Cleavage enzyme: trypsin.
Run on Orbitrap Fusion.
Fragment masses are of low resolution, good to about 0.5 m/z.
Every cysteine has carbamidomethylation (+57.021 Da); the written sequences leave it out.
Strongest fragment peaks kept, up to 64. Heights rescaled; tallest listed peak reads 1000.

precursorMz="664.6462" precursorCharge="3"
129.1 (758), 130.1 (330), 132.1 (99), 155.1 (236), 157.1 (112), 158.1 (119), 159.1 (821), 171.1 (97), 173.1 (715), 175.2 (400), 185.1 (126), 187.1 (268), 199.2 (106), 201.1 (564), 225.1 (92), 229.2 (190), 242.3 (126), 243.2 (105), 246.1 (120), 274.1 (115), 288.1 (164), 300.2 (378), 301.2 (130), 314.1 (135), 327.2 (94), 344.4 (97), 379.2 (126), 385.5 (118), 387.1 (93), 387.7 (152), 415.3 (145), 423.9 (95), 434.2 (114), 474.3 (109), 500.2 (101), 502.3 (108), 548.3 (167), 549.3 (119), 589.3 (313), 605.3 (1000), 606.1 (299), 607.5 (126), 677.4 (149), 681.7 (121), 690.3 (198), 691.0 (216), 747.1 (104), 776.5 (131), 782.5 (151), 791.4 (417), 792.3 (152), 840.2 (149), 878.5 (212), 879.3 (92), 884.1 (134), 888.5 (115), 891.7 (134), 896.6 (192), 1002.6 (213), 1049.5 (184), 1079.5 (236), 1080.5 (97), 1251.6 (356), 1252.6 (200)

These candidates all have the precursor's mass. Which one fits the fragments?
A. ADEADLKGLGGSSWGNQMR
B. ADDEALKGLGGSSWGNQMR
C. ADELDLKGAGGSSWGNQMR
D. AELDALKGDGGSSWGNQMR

The answer is D.

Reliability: 0.99
Peak assignments: y5 (605.3), immonium W (159.1), a2 (173.1), b2 (201.1), y6 (791.4), y1 (175.2), y12 (1251.6), y5 iso1 (606.1), y10 (1079.5), y7 (878.5), y12 iso1 (1252.6), y13 2+ (690.3), y17 2+ (896.6), y4 (548.3), y2-H2O (288.1), y6 iso1 (792.3), y15 2+ (782.5), y16 2+ (840.2), b3 (314.1), y1-NH3 (158.1), y3 (434.2), y14 2+ (747.1), b5 (500.2), y10 iso1 (1080.5), y7 iso1 (879.3)